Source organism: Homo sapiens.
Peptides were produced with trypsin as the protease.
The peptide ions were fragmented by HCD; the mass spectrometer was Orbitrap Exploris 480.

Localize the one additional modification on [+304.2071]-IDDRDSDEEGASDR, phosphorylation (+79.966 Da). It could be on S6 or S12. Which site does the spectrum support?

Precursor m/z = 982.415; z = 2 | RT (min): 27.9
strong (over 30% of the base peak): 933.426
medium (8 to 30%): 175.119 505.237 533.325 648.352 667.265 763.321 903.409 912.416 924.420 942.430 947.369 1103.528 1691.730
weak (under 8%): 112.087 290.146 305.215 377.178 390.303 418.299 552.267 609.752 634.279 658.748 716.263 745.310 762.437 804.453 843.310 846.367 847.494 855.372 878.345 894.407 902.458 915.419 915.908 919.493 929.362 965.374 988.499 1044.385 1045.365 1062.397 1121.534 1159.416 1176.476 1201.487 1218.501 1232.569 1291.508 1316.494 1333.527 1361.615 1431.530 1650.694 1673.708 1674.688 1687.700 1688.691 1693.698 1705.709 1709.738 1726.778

Localized to S6: [+304.2071]-IDDRDS[+79.9663]DEEGASDR. S6 accounts for y_5 at 505.237, y_7 at 763.321 and y_8 at 878.345, which S12 cannot do.

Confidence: 99%
Peaks accounted for: 112.087 Imm-R-NH3 | 175.119 y_1 | 290.146 y_2 | 305.215 intact tag | 377.178 y_3 | 390.303 a_1 | 418.299 b_1 | 505.237 y_5 | 533.325 b_2 | 552.267 b_7-H3PO4^2+ | 609.752 y_11-H3PO4^2+ | 634.279 y_6 | 648.352 b_3 | 658.748 y_11^2+ | 667.265 y_12-H3PO4^2+ | 716.263 y_12^2+ | 745.310 y_7-H2O | 763.321 y_7 | 804.453 b_4 | 846.367 b_13-H3PO4^2+ | 878.345 y_8 | 902.458 b_5-NH3 | 933.426 p-H3PO4^2+ | 947.369 y_9-H3PO4 | 988.499 b_6-H3PO4 | 1062.397 y_10-H3PO4 | 1103.528 b_7-H3PO4 | 1218.501 y_11-H3PO4 | 1232.569 b_8-H3PO4 | 1333.527 y_12-H3PO4 | 1361.615 b_9-H3PO4 | 1674.688 b_12 | 1691.730 b_13-H3PO4